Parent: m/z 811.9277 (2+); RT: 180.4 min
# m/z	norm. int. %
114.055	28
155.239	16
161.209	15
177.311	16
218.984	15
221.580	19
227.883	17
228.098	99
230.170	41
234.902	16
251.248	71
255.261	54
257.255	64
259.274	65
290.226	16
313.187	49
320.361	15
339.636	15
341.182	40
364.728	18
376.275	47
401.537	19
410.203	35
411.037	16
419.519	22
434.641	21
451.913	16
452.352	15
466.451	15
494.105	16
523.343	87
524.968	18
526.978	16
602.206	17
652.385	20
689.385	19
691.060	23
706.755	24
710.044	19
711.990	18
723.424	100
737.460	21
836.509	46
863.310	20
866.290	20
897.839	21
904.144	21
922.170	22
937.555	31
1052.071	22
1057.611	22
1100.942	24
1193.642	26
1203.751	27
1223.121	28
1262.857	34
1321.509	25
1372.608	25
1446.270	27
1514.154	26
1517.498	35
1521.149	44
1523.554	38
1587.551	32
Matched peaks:
- 376.275: y1 +K[TMT6plex]
- 523.343: y2 +F
- 652.385: y3 +E
- 723.424: y4 +A
- 836.509: y5 +I
- 937.555: y6 +T
- 114.055: b1 +[Acetyl]-A
- 228.098: b2 +N
- 341.182: b3 +L
- 410.203: b4-H2O
- 313.187: a3
- 230.170: whole tag
Call: [Acetyl]-ANLSEETIAEFK[TMT6plex] - 99%
Mods: acetylation on the N-terminus and a TMT 6/10/11-plex tag on K12
Molecular formula: C69[13C]4H116N15[15N]O25
Calculated mass: 1621.8402 Da
Error: +0.4 ppm
Intensity explained: 33%
Bonds covered: 9 of 11
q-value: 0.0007
Measured neutral mass: 1621.841 Da
Stretches of unproven order: S4-E6

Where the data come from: Sample organism: Mytilus galloprovincialis. Experimental condition: run type: fraction series; material: gills; mixed conditions: control, solvent control (acetone) and TDCPP 10 µg/L at 7 and 28 days; extract: high pH reversed-phase peptide fraction; fraction: fraction 1. Digestion: trypsin. Instrument used: LTQ Orbitrap Elite.